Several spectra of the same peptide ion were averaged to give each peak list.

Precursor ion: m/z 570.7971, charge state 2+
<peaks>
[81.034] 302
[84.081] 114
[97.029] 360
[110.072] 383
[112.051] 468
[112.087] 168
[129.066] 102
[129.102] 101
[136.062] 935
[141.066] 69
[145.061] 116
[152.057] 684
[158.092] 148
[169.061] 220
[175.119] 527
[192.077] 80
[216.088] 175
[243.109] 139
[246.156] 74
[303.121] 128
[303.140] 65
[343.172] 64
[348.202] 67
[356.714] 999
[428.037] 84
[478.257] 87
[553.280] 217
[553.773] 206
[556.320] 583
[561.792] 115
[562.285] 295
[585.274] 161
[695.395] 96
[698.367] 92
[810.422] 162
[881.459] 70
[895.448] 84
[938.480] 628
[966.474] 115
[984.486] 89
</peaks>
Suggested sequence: GQGADRPVNAR
How sure: firm, 99%
PTMs: none | Elemental formula: C45H77N19O16 | Monoisotopic mass: 1139.5796 Da | Bonds covered: 6 of 10 | Order taken from the database: G1-Q2, A4-D5, P7-N9
Assigned peaks: y(1) at 175.119 | y(2) at 246.156 | y(5) at 556.320 | y(6)²⁺ at 356.714 | y(9)²⁺ at 478.257 | b(3) at 243.109 | b(6) at 585.274 | b(10) at 966.474 | y(3)-NH3 at 343.172 | y(6)-NH3 at 695.395 | y(6)-NH3²⁺ at 348.202 | y(7)-NH3 at 810.422 | y(8)-NH3 at 881.459 | y(9)-NH3 at 938.480 | b(2)-NH3 at 169.061 | a(2) at 158.092 | precursor-H2O²⁺ at 561.792 | precursor-NH3²⁺ at 562.285 | internal GA at 129.066 | Imm-R-NH3 at 112.087

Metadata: Species of origin: Escherichia coli. The fragmentation method was HCD.